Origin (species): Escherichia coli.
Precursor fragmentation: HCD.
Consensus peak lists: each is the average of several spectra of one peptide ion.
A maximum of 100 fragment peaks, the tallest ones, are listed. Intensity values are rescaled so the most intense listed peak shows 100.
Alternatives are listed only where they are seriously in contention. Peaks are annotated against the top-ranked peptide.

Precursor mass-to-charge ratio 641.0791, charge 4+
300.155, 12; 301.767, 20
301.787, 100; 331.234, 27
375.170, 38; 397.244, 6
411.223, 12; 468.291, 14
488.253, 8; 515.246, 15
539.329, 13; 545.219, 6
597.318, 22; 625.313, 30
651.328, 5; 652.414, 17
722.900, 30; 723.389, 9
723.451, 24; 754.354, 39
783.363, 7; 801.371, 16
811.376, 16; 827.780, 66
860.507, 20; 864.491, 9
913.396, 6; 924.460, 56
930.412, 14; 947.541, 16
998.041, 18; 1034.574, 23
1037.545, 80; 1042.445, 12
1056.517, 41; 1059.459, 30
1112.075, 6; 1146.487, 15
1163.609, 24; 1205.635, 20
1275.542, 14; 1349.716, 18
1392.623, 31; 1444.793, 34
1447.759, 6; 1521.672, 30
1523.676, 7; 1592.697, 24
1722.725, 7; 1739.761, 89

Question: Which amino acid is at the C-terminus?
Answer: Lysine (K)

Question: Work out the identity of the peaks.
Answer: 300.155 = int. EGI, 331.234 = y3, 375.170 = b3, 411.223 = int. PALE, 468.291 = y4, 488.253 = b4, 539.329 = y5, 597.318 = a5, 625.313 = b5, 652.414 = y6, 723.451 = y7, 754.354 = b6, 811.376 = b7, 860.507 = y8, 924.460 = b8, 947.541 = y9, 1037.545 = b9, 1205.635 = b11, 1447.759 = b13

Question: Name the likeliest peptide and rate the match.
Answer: TLC[+57.0215]LHEGIIPALES[+79.9663]SHALAHALK (prob. 0.85) or TLC[+57.0215]LHEGIIPALESS[+79.9663]HALAHALK (prob. 0.15)
Too few site-determining ions to place the modification firmly.

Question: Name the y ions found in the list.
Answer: y3, y4, y5, y6, y7, y8 and y9.

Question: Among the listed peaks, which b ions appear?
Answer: b3, b4, b5, b6, b7, b8, b9, b11 and b13.

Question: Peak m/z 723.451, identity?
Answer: The peak at m/z 723.451 is assigned to y7, which represents the last 7 residues (ALAHALK), charge 1+.

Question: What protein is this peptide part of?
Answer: Tryptophan synthase beta chain (trpB, P0A879), residues 338 to 360.